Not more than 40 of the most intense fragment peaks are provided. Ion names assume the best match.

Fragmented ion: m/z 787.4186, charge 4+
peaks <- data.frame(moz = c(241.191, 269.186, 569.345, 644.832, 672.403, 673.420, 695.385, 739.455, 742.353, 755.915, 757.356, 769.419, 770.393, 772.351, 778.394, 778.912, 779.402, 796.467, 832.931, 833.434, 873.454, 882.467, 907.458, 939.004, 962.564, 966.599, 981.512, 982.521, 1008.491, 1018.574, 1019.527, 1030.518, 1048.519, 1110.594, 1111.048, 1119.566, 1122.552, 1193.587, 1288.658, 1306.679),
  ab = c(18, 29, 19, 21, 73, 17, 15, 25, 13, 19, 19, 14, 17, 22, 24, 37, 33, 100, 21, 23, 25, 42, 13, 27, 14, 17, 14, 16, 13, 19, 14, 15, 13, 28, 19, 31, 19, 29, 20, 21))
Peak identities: 569.345 [y5] | 739.455 [y7 +GL] | 796.467 [y8 +G] | 832.931 [b13²⁺] | 882.467 [b14²⁺ +V] | 939.004 [b15²⁺ +I] | 1119.566 [b19²⁺] | 873.454 [b14-H2O²⁺] | 1111.048 [b19-NH3²⁺] | 833.434 [b13²⁺ iso1]
First choice: [Acetyl]-WLLQHTEYRPQVAVIC[Carbamidomethyl]GSGLGGLTAHLK, probability 25%
Observed mass: 3145.645 Da

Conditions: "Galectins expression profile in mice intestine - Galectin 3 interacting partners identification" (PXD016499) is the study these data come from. Species sampled: Mus musculus. The sample: strain: C57BL/6; material: jejunum enterocytes. Digest: trypsin. For these spectra the fragmentation method was HCD.